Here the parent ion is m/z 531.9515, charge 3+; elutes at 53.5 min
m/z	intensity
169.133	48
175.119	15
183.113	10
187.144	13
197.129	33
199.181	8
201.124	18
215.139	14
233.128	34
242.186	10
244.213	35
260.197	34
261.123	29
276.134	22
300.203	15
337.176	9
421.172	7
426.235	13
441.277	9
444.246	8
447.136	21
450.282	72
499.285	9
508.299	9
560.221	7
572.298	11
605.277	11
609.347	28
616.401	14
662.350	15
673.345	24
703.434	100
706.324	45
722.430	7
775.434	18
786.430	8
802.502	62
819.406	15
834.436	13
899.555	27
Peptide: LKQYEIITDDDIK (prob. 0.99)
Theoretical neutral mass: 1592.8298 Da; Precursor error: +1.8 ppm; Order not fixed by the main ion series: L1-K2, Q3-E5, I12-K13
Ions assigned: 242.186 b2; 260.197 y2; 605.277 y5; 662.350 b5; 706.324 y6; 775.434 b6; 819.406 y7
Further peaks fit a co-eluting peptide: YPVSGVTVLK, 2+, precursor 531.81. Ions: 261.123 b2; 616.401 y6; 703.434 y7; 802.502 y8; 899.555 y9

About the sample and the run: Organism: Entamoeba histolytica HM-1:IMSS. The study asks which proteins bind the Rho small GTPase EhRacM, a negative regulator of macropinocytosis in Entamoeba histolytica. HA-tagged EhRacM and an empty HA vector (mock) were expressed in trophozoites, crosslinked, and immunoprecipitated with anti-HA. Three independent co-IP pairs were analysed by shotgun proteomics. Experimental condition: strain: HM-1:IMSS; material: trophozoites; genotype: HA-EhRacM overexpression; treatment: DSP crosslinking; medium: BIS medium; extract: anti-HA co-immunoprecipitation eluate. Enzyme: trypsin. The peptides were measured on Orbitrap Fusion Lumos.